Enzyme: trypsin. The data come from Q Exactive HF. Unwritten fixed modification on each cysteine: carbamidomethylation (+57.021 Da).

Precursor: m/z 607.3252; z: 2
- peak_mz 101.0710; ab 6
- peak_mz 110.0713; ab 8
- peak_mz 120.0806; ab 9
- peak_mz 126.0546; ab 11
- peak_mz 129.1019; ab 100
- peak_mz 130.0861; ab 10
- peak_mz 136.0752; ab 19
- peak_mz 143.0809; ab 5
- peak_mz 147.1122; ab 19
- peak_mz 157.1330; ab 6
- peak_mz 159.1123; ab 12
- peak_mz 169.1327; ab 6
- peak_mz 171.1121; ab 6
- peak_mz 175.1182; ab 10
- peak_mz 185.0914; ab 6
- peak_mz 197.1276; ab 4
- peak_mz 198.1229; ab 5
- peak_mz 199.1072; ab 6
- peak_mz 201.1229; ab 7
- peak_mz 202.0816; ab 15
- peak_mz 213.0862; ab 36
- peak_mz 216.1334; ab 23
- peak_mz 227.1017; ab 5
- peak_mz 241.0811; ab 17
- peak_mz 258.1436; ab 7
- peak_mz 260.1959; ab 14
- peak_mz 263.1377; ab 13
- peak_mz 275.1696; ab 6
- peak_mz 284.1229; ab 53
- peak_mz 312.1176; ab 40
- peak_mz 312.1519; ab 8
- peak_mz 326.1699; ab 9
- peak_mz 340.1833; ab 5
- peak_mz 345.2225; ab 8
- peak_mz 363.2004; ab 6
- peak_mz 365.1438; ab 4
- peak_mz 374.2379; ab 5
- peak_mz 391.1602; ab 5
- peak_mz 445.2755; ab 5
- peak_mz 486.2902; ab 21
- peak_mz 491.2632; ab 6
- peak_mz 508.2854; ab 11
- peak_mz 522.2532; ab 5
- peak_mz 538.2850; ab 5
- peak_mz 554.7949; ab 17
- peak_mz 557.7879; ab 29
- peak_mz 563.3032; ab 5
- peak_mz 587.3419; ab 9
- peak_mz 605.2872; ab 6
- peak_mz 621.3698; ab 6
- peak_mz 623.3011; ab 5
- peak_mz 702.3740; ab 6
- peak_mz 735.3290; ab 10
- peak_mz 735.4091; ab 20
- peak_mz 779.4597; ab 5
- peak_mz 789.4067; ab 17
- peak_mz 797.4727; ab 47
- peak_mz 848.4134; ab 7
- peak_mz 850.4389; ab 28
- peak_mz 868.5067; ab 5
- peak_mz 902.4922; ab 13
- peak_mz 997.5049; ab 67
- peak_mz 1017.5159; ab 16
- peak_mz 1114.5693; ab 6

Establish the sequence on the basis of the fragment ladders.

The precursor is at m/z 607.3252, its charge is 2+, and its neutral mass is 1212.636 Da.

From a start of water plus a proton (19.018), the y ions read from the C-terminal end:
y1 147.1122: +128.0944 = K
y2 275.1696: +128.0574 = Q
y3 374.2379: +99.0683 = V
y4 445.2755: +71.0376 = A
y? 702.3740: +257.0985 = possibly A + W, or C(+57.02) + P, or E + Q (order not shown)
y? 789.4067: +87.0327 = S
y? 902.4922: +113.0855 = L/I
y? 1017.5159: +115.0237 = D
y? 1114.5693: +97.0534 = P
How far from the last y ion to MH+? 99.07 = V

Take a proton (1.007) as the start and read the b series from the N-terminus:
b2 197.1276: +196.1203 = possibly P + V (order not shown)
b3 312.1519: +115.0243 = D

Partial sequence: VPDLS<257.0985>AVQK. Read L as L or I.

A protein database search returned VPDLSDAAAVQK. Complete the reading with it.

DAA accounts for the 257.0985 gap (calc. 257.101).
Whole peptide: calculated 1212.635 Da, measured 1212.636.

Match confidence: 99%
Explained peaks: 101.0710 -> imm Q, 129.1019 -> y_1-H2O, 130.0861 -> y_1-NH3, 147.1122 -> y_1, 169.1327 -> a_2, 197.1276 -> b_2, 258.1436 -> y_2-NH3, 275.1696 -> y_2, 312.1519 -> b_3, 374.2379 -> y_3, 445.2755 -> y_4, 557.7879 -> y_11++, 702.3740 -> y_7, 789.4067 -> y_8, 902.4922 -> y_9, 1017.5159 -> y_10, 1114.5693 -> y_11